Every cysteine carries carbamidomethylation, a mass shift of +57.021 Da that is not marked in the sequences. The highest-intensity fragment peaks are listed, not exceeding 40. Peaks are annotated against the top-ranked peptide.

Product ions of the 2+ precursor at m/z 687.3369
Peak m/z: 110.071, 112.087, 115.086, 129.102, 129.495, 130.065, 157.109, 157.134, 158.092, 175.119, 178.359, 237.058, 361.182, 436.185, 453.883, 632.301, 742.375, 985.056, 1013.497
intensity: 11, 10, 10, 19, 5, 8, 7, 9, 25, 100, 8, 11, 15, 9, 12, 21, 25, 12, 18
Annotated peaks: y1+ = 175.119 | y3+ = 361.182 | y6+ = 632.301 | b6+ = 742.375 | b9+ = 1013.497 | y1-H2O+ = 157.109 | y1-NH3+ = 158.092 | Imm-R-NH3 = 112.087
Assignment: RVEIEDAAEADR, fairly confident, 90%
Modifications: none
Molecular formula: C55H92N18O23
Calculated mass: 1372.6583 Da
Precursor error: +0.7 ppm
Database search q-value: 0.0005
Precursor neutral mass: 1372.659 Da
Order taken from the database: R1-D6, A7-E9, A10-D11

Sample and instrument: The sample comes from Synechococcus elongatus PCC 7942 = FACHB-805. Sample details: strain: PCC 7942; material: cells; genotype: sucrose export strain (CscB-SPS); extract: streptavidin-enriched biotinylated proteins; comparison: RpaA-APEX2 bait versus parent strain without fusion. Protein cleavage by trypsin. Measured on Q Exactive. Fragment peaks have been charge-reduced to 1+ wherever their charge could be determined.